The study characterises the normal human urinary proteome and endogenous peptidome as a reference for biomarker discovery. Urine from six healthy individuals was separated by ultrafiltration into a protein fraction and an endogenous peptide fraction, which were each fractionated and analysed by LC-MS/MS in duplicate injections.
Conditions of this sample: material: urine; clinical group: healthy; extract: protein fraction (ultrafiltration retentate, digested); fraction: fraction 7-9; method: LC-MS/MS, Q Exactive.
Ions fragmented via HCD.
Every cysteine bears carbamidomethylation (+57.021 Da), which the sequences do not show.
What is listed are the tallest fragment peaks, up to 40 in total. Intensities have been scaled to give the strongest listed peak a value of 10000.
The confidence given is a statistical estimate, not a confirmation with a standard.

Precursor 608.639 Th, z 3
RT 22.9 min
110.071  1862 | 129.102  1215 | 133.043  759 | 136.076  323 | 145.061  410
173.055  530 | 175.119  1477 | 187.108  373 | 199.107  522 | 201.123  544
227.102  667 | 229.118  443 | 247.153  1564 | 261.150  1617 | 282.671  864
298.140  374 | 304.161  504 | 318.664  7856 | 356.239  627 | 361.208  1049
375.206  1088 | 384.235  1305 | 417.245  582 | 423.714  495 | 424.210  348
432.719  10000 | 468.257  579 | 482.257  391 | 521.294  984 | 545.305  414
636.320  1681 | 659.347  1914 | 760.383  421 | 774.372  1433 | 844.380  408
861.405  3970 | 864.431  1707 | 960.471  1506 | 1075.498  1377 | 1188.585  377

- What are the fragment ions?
  175.119 = y1; 304.161 = y2; 417.245 = y3; 545.305 = y4; 659.347 = y5; 774.372 = y6; 861.405 = y7; 960.471 = y8; 1075.498 = y9; 1188.585 = y10; 384.235 = b3; 521.294 = b4; 261.150 = b4++; 636.320 = b5; 318.664 = b5++; 375.206 = b6++; 864.431 = b7; 432.719 = b7++; 482.257 = b8++; 844.380 = y7-NH3; 423.714 = b7-H2O++; 424.210 = b7-NH3++; 356.239 = a3; 187.108 = internal VS; 201.123 = internal DL-CO; 229.118 = internal DL; 110.071 = imm(H)

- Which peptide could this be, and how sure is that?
  RNLHDLDVSDNQLER
Chance of being right: 99%

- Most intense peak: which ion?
  m/z: 432.719 | Ion: b7++ | Description: the first 7 residues (RNLHDLD), charge 2+

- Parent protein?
  Vasorin (VASN, Q6EMK4), residues 216 to 230.